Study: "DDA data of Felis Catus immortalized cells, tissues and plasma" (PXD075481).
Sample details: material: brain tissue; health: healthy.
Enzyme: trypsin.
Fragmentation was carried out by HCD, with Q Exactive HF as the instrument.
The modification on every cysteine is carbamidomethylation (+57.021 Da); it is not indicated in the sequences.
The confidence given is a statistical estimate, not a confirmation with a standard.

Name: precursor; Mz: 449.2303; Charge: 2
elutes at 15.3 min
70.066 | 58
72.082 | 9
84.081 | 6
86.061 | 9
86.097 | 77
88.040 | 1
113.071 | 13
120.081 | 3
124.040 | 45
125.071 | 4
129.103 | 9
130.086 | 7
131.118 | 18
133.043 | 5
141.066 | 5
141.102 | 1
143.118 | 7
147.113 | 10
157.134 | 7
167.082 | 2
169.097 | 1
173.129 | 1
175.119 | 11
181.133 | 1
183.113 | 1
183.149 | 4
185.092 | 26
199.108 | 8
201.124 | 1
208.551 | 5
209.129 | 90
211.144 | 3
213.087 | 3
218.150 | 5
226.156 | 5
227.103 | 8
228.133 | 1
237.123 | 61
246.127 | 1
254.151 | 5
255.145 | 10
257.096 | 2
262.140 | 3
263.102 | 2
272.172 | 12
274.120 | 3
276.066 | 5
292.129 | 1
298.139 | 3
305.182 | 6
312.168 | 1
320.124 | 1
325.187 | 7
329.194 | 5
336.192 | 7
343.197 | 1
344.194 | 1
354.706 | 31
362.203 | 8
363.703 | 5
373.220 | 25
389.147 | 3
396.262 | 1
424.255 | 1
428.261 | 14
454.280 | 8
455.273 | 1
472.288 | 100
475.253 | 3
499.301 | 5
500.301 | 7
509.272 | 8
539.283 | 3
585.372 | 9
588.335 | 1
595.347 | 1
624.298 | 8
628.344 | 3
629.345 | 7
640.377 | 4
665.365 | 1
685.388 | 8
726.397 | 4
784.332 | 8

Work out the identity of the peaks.
| m/z | ion |
|---|---|
| 70.066 | immonium P |
| 72.082 | immonium V |
| 84.081 | immonium K-NH3 |
| 86.097 | immonium L/I |
| 88.040 | a1+ |
| 129.103 | y1-H2O+ |
| 130.086 | y1-NH3+ |
| 147.113 | y1+ |
| 185.092 | a2+ |
| 213.087 | b2+ |
| 262.140 | y2+ |
| 292.129 | b3-H2O+ |
| 325.187 | internal PLN |
| 343.197 | y6++ |
| 424.255 | internal PLNV |
| 475.253 | y4+ |
| 539.283 | internal PLNVD |
| 588.335 | y5+ |
| 685.388 | y6+ |

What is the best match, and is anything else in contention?
DPPLNVDK - 90%

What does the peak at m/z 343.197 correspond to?
The peak at m/z 343.197 comes from y6++, that is, the last 6 residues (PLNVDK), charge 2+.